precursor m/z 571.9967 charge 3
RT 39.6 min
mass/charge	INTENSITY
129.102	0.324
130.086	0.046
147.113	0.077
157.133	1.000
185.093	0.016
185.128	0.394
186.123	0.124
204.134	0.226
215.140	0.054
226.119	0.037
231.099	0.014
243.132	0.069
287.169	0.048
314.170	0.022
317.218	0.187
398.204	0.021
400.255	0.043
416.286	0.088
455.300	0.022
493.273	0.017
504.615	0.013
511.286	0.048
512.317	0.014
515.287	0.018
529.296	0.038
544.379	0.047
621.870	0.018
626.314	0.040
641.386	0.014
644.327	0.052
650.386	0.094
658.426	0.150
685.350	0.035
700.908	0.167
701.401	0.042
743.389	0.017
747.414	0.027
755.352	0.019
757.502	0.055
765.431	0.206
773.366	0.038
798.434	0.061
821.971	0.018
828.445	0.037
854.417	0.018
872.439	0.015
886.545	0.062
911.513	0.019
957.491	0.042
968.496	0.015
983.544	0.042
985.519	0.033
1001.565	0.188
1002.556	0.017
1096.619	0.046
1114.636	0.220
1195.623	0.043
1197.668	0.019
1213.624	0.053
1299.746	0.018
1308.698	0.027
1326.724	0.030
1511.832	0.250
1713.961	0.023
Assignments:
147.113	y_1+
204.134	y_2+
317.218	y_3+
416.286	y_4+
544.379	y_5+
658.426	y_6+
757.502	y_7+
886.545	y_8+
1001.565	y_9+
1114.636	y_10+
621.870	y_11++
1299.746	y_12+
650.386	y_12++
700.908	y_13++
765.431	y_14++
821.971	y_15++
185.128	b_2+
314.170	b_3+
828.445	b_8+
957.491	b_9+
129.102	y_1-H2O+
130.086	y_1-NH3+
186.123	y_2-H2O+
983.544	y_9-H2O+
1511.832	y_14-H2O+
747.414	b_14-NH3++
157.133	a_2+
215.140	int(LE-CO)
231.099	int(ET)
243.132	int(LE)
287.169	int(TGK)
400.255	int(TGKL)
455.300	int(NKVL)
Best match: ALETGKLDEVNKVLGK [99%]
Formula: C75H132N20O25
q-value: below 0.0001
Organism: Sordaria macrospora
Residues the ladder does not order: none

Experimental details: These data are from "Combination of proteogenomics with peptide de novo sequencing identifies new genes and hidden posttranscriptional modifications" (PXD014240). Sample from Sordaria macrospora. Sample details: strain: R19027 (wild type); genotype: wild type; genome: PRJNA391581; material: mycelium; time: 7 days; medium: BMM liquid medium; method: trypsin digestion, pH 8. Peptides were generated by digestion with trypsin.